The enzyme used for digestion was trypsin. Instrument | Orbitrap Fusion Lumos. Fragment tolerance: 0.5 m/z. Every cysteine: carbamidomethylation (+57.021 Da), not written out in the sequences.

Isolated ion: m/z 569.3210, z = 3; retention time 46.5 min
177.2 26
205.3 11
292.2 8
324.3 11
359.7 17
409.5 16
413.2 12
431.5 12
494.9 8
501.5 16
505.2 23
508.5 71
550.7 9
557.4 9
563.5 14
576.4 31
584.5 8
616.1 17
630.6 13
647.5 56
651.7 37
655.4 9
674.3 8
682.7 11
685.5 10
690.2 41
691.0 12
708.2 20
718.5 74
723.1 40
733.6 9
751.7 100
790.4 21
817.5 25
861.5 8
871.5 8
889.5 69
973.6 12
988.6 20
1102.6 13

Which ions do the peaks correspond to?
505.2 [y4], 576.4 [y5], 647.5 [y6], 324.3 [y6(2+)], 718.5 [y7], 359.7 [y7(2+)], 817.5 [y8], 409.5 [y8(2+)], 973.6 [y10], 1102.6 [y11], 616.1 [y12(2+)], 651.7 [y13(2+)], 708.2 [y14(2+)], 751.7 [y15(2+)], 501.5 [y15(3+)], 550.7 [y16(3+)], 205.3 [b2], 292.2 [b3], 733.6 [b7], 790.4 [b8], 889.5 [b9], 988.6 [b10], 494.9 [b10(2+)], 871.5 [b9-H2O], 177.2 [a2], 563.5 [p-H2O(3+)]

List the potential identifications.
GFSIAKEGVVAAAEKTK - high

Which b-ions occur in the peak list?
b2, b3, b7, b8, b9 and b10.

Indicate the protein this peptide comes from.
Gamma-synuclein (SNCG, A0A6J0ULM1), residues 7 to 23.

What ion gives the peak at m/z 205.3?
You are looking at b2 at m/z 205.3, which corresponds to the first 2 residues (GF), charge 1+.